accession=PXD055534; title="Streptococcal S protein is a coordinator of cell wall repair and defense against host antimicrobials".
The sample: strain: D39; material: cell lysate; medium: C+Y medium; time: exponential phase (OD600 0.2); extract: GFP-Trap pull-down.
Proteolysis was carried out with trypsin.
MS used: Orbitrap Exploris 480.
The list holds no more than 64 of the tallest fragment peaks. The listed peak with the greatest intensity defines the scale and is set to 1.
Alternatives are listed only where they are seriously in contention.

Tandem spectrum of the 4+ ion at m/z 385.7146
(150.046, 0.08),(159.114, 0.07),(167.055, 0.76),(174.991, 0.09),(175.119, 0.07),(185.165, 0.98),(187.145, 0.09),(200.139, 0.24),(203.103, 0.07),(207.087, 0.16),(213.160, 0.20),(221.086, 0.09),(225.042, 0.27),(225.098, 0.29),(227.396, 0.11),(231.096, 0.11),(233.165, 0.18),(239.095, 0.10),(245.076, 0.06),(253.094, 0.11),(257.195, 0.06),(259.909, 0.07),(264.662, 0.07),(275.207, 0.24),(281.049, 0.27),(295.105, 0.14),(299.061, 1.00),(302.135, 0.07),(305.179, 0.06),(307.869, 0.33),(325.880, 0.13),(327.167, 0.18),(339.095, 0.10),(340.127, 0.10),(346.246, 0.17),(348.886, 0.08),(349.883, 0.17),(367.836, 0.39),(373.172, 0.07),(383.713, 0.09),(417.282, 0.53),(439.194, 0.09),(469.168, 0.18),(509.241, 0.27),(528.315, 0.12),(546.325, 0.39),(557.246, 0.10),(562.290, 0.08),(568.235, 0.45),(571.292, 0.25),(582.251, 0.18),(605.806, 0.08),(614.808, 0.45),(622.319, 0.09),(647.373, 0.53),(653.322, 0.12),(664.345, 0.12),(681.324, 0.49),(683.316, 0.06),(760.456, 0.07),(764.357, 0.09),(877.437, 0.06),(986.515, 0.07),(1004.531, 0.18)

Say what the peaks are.
185.165 a2 | 647.373 y6 | 417.282 y4 | 614.808 y11 2+ | 546.325 y5 | 571.292 y10 2+ | 275.207 y2 | 213.160 b2 | 1004.531 y9 | 469.168 internal SHDE | 346.246 y3 | 528.315 y5-H2O | 664.345 y12 2+ | 340.127 internal SHD | 439.194 internal VSHD | 605.806 y11-H2O 2+ | 562.290 b10 2+ | 760.456 y7 | 264.662 y5-H2O 2+ | 302.135 internal TEA | 373.172 internal TEAA | 986.515 y9-H2O | 257.195 y2-H2O

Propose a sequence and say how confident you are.
VLVSHDEITEAAKK 0.99

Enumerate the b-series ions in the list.
b2 and b10.

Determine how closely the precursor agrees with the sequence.
Calculated m/z 385.7149 implies an error of -0.7 ppm.

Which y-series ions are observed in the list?
y2, y3, y4, y5, y6, y7, y9, y10, y11 and y12.

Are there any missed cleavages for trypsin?
The peptide has 1, after K13.